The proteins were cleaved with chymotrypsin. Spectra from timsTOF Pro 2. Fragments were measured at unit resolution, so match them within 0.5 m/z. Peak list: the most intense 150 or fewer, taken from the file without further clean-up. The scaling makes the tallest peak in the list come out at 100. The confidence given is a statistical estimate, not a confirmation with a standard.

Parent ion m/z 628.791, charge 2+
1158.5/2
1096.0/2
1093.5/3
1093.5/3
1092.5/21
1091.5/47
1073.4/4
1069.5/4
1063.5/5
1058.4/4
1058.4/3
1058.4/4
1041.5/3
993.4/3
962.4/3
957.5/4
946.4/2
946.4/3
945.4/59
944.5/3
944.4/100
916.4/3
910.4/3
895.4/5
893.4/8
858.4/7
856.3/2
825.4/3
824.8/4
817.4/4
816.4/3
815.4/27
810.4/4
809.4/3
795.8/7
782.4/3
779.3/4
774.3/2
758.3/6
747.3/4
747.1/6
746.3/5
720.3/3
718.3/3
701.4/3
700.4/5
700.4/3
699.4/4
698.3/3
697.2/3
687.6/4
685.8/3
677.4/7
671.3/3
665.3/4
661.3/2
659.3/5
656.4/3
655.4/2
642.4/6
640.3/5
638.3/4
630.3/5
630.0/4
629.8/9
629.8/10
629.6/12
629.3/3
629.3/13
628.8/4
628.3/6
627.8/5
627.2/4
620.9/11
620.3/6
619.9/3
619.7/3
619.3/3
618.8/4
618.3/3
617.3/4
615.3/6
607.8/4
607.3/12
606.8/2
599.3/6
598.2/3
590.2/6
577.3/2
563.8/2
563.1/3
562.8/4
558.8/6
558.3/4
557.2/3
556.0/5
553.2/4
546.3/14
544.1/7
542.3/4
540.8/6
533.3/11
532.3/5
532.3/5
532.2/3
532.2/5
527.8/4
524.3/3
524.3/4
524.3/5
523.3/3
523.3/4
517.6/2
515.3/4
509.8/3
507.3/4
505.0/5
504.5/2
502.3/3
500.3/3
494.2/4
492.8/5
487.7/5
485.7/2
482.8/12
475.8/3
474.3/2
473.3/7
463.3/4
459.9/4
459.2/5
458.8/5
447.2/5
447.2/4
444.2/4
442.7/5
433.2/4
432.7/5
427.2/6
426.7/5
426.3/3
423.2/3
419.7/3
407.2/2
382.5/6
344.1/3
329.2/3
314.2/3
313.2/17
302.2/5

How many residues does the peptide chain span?
The peptide is 10 residues long.

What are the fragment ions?
| m/z | ion |
|---|---|
| 313.2 | y2 |
| 1058.4 | y8 |
| 599.3 | b5 |
| 700.4 | b6 |
| 815.4 | b7 |
| 944.4 | b8 |
| 1091.5 | b9 |
| 546.3 | b9++ |
| 640.3 | y5-H2O |
| 701.4 | b6 iso1 |
| 816.4 | b7 iso1 |
| 1092.5 | b9 iso1 |

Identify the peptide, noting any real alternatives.
VVDRETDEFF [secure, 99%]

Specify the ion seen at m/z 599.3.
The signal at m/z 599.3 corresponds to b5, namely the first 5 residues (VVDRE), charge 1+.

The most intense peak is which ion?
The signal at m/z 944.4 is annotated b8: the first 8 residues (VVDRETDE), charge 1+.

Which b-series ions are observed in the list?
b5, b6, b7, b8 and b9.